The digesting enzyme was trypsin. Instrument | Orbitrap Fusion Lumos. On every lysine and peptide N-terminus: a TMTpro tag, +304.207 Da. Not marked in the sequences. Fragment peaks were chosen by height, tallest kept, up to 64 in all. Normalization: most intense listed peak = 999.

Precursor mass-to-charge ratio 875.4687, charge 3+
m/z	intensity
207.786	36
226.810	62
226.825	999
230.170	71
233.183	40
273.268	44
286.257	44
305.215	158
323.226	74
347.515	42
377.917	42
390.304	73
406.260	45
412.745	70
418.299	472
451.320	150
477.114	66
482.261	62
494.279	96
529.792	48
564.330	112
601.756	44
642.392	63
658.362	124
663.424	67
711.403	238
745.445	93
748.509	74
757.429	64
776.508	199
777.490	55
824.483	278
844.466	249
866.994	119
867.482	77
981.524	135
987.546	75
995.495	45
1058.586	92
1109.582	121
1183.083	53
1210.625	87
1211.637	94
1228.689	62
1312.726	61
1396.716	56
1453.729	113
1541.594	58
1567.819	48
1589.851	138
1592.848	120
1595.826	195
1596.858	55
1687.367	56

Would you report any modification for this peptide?
No, there is none to report.

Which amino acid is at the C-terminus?
R, arginine.

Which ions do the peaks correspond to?
824.483 = b5, 844.466 = y8, 711.403 = b4, 305.215 = tag ion, 981.524 = y9, 658.362 = y6, 1109.582 = y10, 1453.729 = y13, 564.330 = b3, 1211.637 = y11 M+1, 1058.586 = b7, 1210.625 = y11, 987.546 = b6, 757.429 = y7, 1228.689 = b9, 482.261 = y9-18^2+, 1396.716 = y12, 406.260 = b1

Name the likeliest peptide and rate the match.
TASFLYALGWTQHSVGAQNIR (confidence 0.99)

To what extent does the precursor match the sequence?
The calculated value is m/z 875.4683, and the resulting error is +0.4 ppm.

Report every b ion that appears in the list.
b1, b3, b4, b5, b6, b7 and b9.